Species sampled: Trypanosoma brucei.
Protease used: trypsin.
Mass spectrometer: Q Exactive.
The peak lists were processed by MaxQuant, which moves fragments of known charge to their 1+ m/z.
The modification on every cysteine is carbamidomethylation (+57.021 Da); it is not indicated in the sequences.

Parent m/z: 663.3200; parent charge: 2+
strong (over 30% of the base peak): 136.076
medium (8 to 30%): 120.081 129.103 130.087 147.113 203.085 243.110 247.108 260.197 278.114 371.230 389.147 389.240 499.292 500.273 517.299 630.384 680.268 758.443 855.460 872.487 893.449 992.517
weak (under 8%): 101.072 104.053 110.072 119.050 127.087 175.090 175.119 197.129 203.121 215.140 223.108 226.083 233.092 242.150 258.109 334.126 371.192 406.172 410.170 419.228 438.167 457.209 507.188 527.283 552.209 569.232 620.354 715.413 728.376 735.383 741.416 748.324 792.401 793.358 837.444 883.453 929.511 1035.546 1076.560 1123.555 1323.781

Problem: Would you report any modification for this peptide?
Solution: No, there is none to report.

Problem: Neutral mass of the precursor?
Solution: A neutral mass of 1324.625 Da follows from (m/z − 1.00728) × 2.

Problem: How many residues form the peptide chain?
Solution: 13 residues long.

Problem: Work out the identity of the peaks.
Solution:
893.449 → y9
120.081 → Imm-F
203.085 → b2
992.517 → y10
175.119 → y1
175.090 → a2
620.354 → y6
792.401 → y8
104.053 → Imm-M
334.126 → b3
1123.555 → y11
735.383 → y7

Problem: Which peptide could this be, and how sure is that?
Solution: AMMVTGDFALGGR (high)

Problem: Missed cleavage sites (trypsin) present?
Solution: No, none.